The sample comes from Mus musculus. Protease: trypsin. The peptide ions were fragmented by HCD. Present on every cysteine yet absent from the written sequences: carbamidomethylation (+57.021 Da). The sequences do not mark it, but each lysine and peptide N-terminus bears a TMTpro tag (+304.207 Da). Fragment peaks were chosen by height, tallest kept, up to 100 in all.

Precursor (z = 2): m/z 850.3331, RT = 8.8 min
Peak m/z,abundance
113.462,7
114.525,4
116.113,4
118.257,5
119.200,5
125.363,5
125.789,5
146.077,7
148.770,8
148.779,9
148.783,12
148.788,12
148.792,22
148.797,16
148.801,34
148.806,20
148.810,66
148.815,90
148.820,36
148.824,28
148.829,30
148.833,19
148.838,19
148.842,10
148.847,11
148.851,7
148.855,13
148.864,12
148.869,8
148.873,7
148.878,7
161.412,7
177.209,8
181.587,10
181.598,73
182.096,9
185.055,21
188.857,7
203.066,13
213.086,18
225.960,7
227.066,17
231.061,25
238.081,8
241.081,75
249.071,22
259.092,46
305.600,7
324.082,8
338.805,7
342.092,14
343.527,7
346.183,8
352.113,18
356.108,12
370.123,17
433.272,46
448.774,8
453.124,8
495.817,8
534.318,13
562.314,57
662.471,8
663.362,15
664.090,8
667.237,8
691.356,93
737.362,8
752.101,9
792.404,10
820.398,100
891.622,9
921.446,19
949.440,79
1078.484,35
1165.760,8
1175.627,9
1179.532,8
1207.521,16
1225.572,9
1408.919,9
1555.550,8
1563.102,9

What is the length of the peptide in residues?
It has 12 residues.

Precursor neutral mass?
(m/z − 1.00728) × 2 = 1698.652 Da.

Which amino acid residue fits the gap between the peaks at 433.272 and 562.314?
Measured gap 129.042 versus residue mass 129.043: a match to glutamate (E).

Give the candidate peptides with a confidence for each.
GAEEEEEEEDDD (confidence 0.99)

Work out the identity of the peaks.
[(231.061, "y2-H2O"), (249.071, "y2"), (433.272, "b2"), (534.318, "a3"), (562.314, "b3"), (663.362, "a4"), (691.356, "b4"), (792.404, "a5"), (820.398, "b5"), (921.446, "a6"), (949.440, "b6"), (1078.484, "b7"), (1179.532, "a8"), (1207.521, "b8")]

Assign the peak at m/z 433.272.
m/z 433.272: b2, the first 2 residues (GA), charge 1+.

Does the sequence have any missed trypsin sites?
No.

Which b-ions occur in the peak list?
b2, b3, b4, b5, b6, b7 and b8.

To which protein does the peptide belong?
Dematin (Dmtn, Q9WV69), residues 214 to 225.